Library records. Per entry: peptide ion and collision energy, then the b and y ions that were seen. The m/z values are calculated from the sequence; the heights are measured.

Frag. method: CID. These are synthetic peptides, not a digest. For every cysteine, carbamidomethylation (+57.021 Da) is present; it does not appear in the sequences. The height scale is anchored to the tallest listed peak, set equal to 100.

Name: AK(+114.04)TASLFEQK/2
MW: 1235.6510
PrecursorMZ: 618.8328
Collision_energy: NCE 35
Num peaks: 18
275.171 10 y2
314.182 32 b2
404.214 6 y3
415.230 19 b3
417.229 1 b7^2
486.267 8 b4
545.780 4 b9^2
551.282 24 y4
573.299 6 b5
583.314 17 y9^2
664.366 10 y5
686.383 14 b6
751.398 28 y6
822.436 34 y7
833.452 12 b7
923.483 100 y8
962.494 12 b8
1090.553 8 b9

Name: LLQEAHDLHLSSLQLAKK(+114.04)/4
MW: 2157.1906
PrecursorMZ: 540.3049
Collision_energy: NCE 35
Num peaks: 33
227.175 2 b2
261.156 2 y1
287.190 2 y4^2
351.219 1 y5^2
389.251 3 y2
407.761 1 y6^2
413.579 1 y10^3
448.902 1 b12^3
451.277 3 y7^2
460.288 11 y3
460.745 2 b8^2
484.277 3 b4
489.616 1 y12^3
494.793 1 y8^2
529.275 25 b9^2
558.981 1 y14^3
566.977 3 b15^3
573.372 17 y4
585.817 2 b10^2
590.656 2 b16^3
601.995 3 y15^3
619.864 4 y10^2
629.333 2 b11^2
633.355 3 b17^3
644.681 13 y16^3
672.849 7 b12^2
676.406 5 y11^2
682.376 100 y17^3
701.430 10 y5
729.391 8 b13^2
793.420 15 b14^2
807.400 3 b7
849.962 1 b15^2

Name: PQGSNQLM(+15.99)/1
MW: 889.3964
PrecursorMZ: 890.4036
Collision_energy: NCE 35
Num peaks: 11
279.137 5 y2
283.140 5 b3
370.172 10 b4
407.196 2 y3
484.215 22 b5
521.239 5 y4
608.271 6 y5
612.274 54 b6
665.292 30 y6
725.358 100 b7
793.351 8 y7

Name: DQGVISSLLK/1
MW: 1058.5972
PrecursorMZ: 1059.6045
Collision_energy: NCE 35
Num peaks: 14
301.114 1 b3
373.281 3 y3
400.183 6 b4
460.313 12 y4
513.267 9 b5
547.345 35 y5
600.299 4 b6
660.429 27 y6
687.331 10 b7
759.497 4 y7
800.415 32 b8
816.519 21 y8
913.499 21 b9
944.578 100 y9

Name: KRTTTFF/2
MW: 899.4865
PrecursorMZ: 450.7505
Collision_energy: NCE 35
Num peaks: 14
166.086 48 y1
285.203 9 b2
294.677 5 b5^2
313.155 37 y2
368.211 100 b6^2
386.251 2 b3
386.703 6 y6^2
414.202 6 y3
487.299 7 b4
515.250 1 y4
588.346 15 b5
616.298 5 y5
735.415 52 b6
772.399 7 y6

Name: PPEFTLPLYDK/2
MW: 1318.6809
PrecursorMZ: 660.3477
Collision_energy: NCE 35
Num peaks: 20
195.113 2 b2
262.140 14 y2
324.155 7 b3
425.203 13 y3
471.224 10 b4
538.287 3 y4
563.295 2 y9^2
572.271 7 b5
611.821 100 y10^2
635.340 58 y5
685.356 27 b6
748.424 13 y6
782.408 2 b7
849.472 22 y7
895.492 25 b8
996.540 35 y8
1058.556 17 b9
1125.583 21 y9
1173.583 35 b10
1222.635 18 y10

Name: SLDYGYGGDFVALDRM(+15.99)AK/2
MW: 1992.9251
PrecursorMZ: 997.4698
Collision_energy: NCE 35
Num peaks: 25
521.286 16 y4
636.313 6 y5
699.298 6 b6
729.856 6 y13^2
749.397 6 y6
756.320 13 b7
758.367 10 y14^2
820.435 16 y7
839.898 100 y15^2
888.898 3 b16^2
897.412 10 y16^2
919.503 6 y8
924.417 6 b17^2
928.368 16 b9
953.954 10 y17^2
1066.571 32 y9
1075.437 3 b10
1174.505 6 b11
1181.598 3 y10
1238.620 6 y11
1245.542 3 b12
1295.641 13 y12
1458.705 3 y13
1473.653 10 b14
1515.726 6 y14

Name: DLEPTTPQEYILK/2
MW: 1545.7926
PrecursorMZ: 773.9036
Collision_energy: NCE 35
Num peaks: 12
229.118 2 b2
358.161 6 b3
536.344 1 y4
595.327 100 y10^2
657.309 4 b6
659.848 12 y11^2
890.498 17 y7
991.546 5 y8
1092.594 1 y9
1189.646 36 y10
1287.610 1 b11
1400.694 1 b12

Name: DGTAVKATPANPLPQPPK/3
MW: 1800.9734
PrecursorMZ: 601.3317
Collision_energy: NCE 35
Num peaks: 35
244.166 2 y2
274.103 3 b3
283.668 6 y5^2
341.218 11 y3
345.140 3 b4
388.737 46 y7^2
421.224 1 b9^2
444.209 8 b5
445.758 24 y8^2
456.743 3 b10^2
469.277 4 y4
481.277 2 y9^2
513.764 24 b11^2
529.803 12 y10^2
562.291 36 b12^2
566.330 100 y5
572.304 5 b6
580.327 27 y11^2
618.833 27 b13^2
643.341 3 b7
667.359 2 b14^2
679.414 12 y6
729.427 17 y14^2
731.388 14 b15^2
744.389 25 b8
764.946 22 y15^2
776.466 59 y7
779.915 17 b16^2
815.470 3 y16^2
828.441 4 b17^2
843.981 2 y17^2
890.509 7 y8
912.479 13 b10
961.547 2 y9
1026.521 22 b11

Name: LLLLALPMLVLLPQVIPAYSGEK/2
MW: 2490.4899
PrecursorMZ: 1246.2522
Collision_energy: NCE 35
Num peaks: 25
524.381 2 b5
637.465 5 b6
751.362 18 y7
813.977 2 y15^2
864.446 5 y8
865.558 5 b8
928.023 2 y17^2
963.515 2 y9
978.642 3 b9
984.566 2 y18^2
1020.084 2 y19^2
1077.710 26 b10
1091.573 2 y10
1133.168 5 y21^2
1188.626 100 y11
1189.710 18 y22^2
1190.795 44 b11
1301.710 28 y12
1303.879 24 b12
1414.794 13 y13
1513.862 7 y14
1626.947 1 y15
1628.058 4 b15
1741.142 8 b16
1855.040 14 y17

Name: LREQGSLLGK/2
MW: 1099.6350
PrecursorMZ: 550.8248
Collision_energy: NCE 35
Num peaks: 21
204.134 35 y2
270.192 5 b2
287.682 2 y6^2
317.218 22 y3
392.719 2 b7^2
399.235 8 b3
416.232 2 y8^2
430.302 7 y4
449.261 3 b8^2
477.772 6 b9^2
494.283 11 y9^2
517.334 4 y5
527.294 13 b4
574.356 6 y6
584.315 4 b5
671.347 16 b6
702.414 5 y7
784.431 57 b7
831.457 9 y8
897.515 100 b8
954.537 43 b9

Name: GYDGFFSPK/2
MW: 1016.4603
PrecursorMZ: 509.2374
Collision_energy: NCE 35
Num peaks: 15
221.092 30 b2
244.166 9 y2
331.198 35 y3
336.119 23 b3
393.140 5 b4
399.195 4 y7^2
478.266 27 y4
480.727 5 y8^2
540.209 16 b5
625.334 11 y5
682.356 38 y6
687.277 20 b6
774.309 8 b7
797.383 100 y7
871.362 2 b8

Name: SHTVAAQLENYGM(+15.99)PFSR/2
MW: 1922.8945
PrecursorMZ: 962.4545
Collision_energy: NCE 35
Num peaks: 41
326.146 15 b3
404.719 2 b8^2
409.219 3 y3
425.214 10 b4
496.251 14 b5
506.272 100 y4
526.262 2 b10^2
558.743 3 y9^2
567.289 19 b6
607.794 2 b11^2
636.304 3 b12^2
653.308 18 y5
679.314 2 y11^2
695.347 25 b7
709.822 2 b13^2
710.329 41 y6
714.832 2 y12^2
750.351 6 y13^2
758.348 3 b14^2
799.885 4 y14^2
808.431 39 b8
831.883 6 b15^2
850.409 2 y15^2
873.392 23 y7
875.399 3 b16^2
918.939 9 y16^2
937.474 35 b9
987.435 31 y8
1051.517 22 b10
1116.478 58 y9
1214.580 51 b11
1229.562 43 y10
1271.601 18 b12
1357.620 30 y11
1418.637 92 b13
1428.658 37 y12
1499.695 32 y13
1598.763 14 y14
1662.758 11 b15
1699.811 16 y15
1749.790 3 b16